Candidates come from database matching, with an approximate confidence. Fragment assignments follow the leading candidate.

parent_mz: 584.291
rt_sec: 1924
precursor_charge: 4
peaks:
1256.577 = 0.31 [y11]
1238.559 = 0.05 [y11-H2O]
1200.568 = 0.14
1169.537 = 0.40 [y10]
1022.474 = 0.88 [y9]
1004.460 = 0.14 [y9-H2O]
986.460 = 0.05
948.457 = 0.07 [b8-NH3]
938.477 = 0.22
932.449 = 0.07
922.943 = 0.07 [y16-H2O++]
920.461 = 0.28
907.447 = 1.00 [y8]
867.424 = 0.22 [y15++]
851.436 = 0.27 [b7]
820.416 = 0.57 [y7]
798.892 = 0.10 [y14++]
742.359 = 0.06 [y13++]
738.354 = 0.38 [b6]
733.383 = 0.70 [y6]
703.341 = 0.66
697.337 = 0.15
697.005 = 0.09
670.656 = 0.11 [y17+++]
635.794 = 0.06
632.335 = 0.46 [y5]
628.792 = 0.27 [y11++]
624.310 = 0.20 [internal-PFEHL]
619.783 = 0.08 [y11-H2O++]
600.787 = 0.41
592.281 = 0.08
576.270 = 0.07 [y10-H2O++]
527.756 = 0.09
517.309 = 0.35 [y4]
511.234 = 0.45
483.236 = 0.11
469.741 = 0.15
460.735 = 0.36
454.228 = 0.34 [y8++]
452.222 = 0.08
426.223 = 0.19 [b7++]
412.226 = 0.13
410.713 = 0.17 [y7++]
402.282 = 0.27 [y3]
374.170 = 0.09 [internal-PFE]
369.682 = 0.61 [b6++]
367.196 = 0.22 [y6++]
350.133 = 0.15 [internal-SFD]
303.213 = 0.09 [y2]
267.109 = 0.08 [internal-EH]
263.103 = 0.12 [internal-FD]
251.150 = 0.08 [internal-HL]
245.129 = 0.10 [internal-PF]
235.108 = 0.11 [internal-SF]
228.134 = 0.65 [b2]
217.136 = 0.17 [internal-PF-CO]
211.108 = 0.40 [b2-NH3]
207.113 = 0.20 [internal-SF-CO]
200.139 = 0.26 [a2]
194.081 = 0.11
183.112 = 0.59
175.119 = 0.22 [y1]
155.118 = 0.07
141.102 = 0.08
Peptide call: LNPFEHLNLSFDSSTDDVKR
Assignment confidence: firm, 99%
Other candidates: nothing close
Elemental formula: C102H156N28O35 | Share of listed intensity explained: 72% | Backbone bonds with an ion: 16 of 19 | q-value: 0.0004 | Protein's organism: Arabidopsis thaliana | Order not shown by the fragments: L1-N2, F4-E5, N8-L9

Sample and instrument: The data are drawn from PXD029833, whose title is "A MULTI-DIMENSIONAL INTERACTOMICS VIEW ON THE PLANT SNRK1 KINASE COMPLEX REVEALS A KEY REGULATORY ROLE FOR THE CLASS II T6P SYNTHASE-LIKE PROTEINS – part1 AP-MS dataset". Origin (species): Arabidopsis thaliana. Protein cleavage by trypsin.